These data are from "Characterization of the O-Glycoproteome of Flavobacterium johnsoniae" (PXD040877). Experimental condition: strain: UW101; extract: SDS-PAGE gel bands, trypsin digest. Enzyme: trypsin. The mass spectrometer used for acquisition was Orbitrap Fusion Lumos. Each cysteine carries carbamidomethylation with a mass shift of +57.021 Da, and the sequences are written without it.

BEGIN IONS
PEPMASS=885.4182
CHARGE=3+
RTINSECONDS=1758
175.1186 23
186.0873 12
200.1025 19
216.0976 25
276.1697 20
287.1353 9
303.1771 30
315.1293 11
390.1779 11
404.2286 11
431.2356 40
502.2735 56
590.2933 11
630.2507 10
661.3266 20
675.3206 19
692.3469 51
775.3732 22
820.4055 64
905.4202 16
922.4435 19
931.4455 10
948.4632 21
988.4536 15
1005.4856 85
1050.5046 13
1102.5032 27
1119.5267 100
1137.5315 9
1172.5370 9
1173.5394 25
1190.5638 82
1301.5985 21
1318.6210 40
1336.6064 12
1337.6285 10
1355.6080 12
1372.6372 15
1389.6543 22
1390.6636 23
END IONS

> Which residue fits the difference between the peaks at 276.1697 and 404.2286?
The residue mass of glutamine (Q) is 128.0586, which matches the gap of 128.0589.

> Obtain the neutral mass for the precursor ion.
2653.233 Da; that is (m/z − 1.00728) times 3.

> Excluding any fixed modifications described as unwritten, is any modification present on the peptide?
Yes. Modification entry: oxidation to kynurenine on W19.

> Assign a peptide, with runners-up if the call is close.
FKQDAANFQSQAQANGQQW[+3.9949]AQQR (prob. 90%)

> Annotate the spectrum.
y1 = 175.1186, int AN = 186.0873, int QA = 200.1025, int QS = 216.0976, b2 = 276.1697, b5-NH3²⁺ = 287.1353, y2 = 303.1771, int QDA = 315.1293, int NFQ = 390.1779, b3 = 404.2286, y3 = 431.2356, y4 = 502.2735, b5 = 590.2933, b6 = 661.3266, y5-NH3 = 675.3206, y5 = 692.3469, b7 = 775.3732, y6 = 820.4055, b8-NH3 = 905.4202, b8 = 922.4435, y7-NH3 = 931.4455, y7 = 948.4632, y8-NH3 = 988.4536, y8 = 1005.4856, b9 = 1050.5046, y9-NH3 = 1102.5032, y9 = 1119.5267, b10 = 1137.5315, y10-NH3 = 1173.5394, y10 = 1190.5638, y11-NH3 = 1301.5985, y11 = 1318.6210, y12-NH3 = 1372.6372, y12 = 1389.6543, y12+i = 1390.6636

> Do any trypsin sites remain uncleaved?
1 skipped, after K2.

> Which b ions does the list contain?
b2, b3, b5, b6, b7, b8, b9 and b10.

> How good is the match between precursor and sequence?
The calculated m/z is 885.4200, so the error is -2.0 ppm.